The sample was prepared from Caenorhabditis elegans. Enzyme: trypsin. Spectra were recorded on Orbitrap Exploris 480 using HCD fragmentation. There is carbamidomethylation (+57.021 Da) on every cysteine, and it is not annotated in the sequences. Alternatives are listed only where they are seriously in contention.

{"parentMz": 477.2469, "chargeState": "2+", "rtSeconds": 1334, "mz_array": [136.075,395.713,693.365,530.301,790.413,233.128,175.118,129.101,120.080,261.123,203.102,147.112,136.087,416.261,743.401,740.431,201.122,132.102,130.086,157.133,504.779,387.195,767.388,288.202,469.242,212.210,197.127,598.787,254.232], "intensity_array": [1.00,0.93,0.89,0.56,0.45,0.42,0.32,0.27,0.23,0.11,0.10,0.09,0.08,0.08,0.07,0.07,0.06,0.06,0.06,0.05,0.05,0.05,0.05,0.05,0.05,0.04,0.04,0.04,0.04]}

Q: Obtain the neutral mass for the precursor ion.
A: 952.479 Da, where the mass equals 2 times (m/z − 1.00728).

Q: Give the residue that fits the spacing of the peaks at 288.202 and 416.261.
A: Gap: 128.059 | Match: glutamine (Q) | Residue mass: 128.059

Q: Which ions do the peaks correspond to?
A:
136.075: Imm-Y
175.118: y1+
233.128: a2+
261.123: b2+
288.202: y2+
387.195: y6-NH3++
395.713: y6++
416.261: y3+
530.301: y4+
693.365: y5+
790.413: y6+

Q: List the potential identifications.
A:
1. YPYNQLR - almost certain, 99%

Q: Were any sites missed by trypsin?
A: Zero missed sites.

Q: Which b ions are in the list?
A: b2.